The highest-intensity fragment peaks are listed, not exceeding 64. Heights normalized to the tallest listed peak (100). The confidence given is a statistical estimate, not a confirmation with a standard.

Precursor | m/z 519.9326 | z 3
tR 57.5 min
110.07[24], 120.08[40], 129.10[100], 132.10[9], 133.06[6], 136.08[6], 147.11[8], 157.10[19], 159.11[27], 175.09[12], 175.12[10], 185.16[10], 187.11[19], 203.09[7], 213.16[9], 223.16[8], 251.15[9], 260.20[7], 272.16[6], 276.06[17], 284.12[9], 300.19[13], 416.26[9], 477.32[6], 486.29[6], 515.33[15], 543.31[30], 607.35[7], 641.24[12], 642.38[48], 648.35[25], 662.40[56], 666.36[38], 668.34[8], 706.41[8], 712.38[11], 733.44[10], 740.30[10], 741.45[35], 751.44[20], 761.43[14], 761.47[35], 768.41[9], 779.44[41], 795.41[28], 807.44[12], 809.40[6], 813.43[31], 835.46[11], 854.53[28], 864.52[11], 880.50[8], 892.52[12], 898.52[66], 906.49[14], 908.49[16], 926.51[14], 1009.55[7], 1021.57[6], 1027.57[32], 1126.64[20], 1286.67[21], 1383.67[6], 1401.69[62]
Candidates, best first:
1. GVDC[Carbamidomethyl]VEHVFVIQR	99%
Molecular formula: C68H108N20O20S
Calculated mass: 1556.7769 Da
Mass error: -0.6 ppm
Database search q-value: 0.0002
Residues the ladder does not order: G1-V2, I11-Q12
Fragment matches:
110.07[24] H immonium, 120.08[40] F immonium, 129.10[100] a2, 132.10[9] n/a, 133.06[6] n/a, 136.08[6] n/a, 147.11[8] n/a, 157.10[19] b2, 159.11[27] n/a, 175.09[12] n/a, 175.12[10] y1, 185.16[10] int(VI-CO), 187.11[19] n/a, 203.09[7] n/a, 213.16[9] int(VI), 223.16[8] n/a, 251.15[9] n/a, 260.20[7] n/a, 272.16[6] n/a, 276.06[17] int(DC[Carbamidomethyl]), 284.12[9] n/a, 300.19[13] n/a, 416.26[9] y3, 477.32[6] n/a, 486.29[6] n/a, 515.33[15] y4, 543.31[30] n/a, 607.35[7] n/a, 641.24[12] n/a, 642.38[48] n/a, 648.35[25] n/a, 662.40[56] y5, 666.36[38] n/a, 668.34[8] n/a, 706.41[8] n/a, 712.38[11] n/a, 733.44[10] n/a, 740.30[10] n/a, 741.45[35] n/a, 751.44[20] n/a, 761.43[14] n/a, 761.47[35] y6, 768.41[9] n/a, 779.44[41] n/a, 795.41[28] n/a, 807.44[12] n/a, 809.40[6] n/a, 813.43[31] n/a, 835.46[11] n/a, 854.53[28] n/a, 864.52[11] n/a, 880.50[8] n/a, 892.52[12] n/a, 898.52[66] y7, 906.49[14] n/a, 908.49[16] n/a, 926.51[14] n/a, 1009.55[7] y8-H2O, 1021.57[6] n/a, 1027.57[32] y8, 1126.64[20] y9, 1286.67[21] y10, 1383.67[6] b12, 1401.69[62] y11

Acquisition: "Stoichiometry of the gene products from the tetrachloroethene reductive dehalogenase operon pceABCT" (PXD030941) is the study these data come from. Cell-free extracts and soluble and membrane fractions from cultures grown on H2 with tetrachloroethene were analysed by discovery shotgun proteomics. These runs guided peptide selection for a targeted, heavy-peptide quantification. Proteins were proteolysed with trypsin. Instrument | Orbitrap Exploris 480.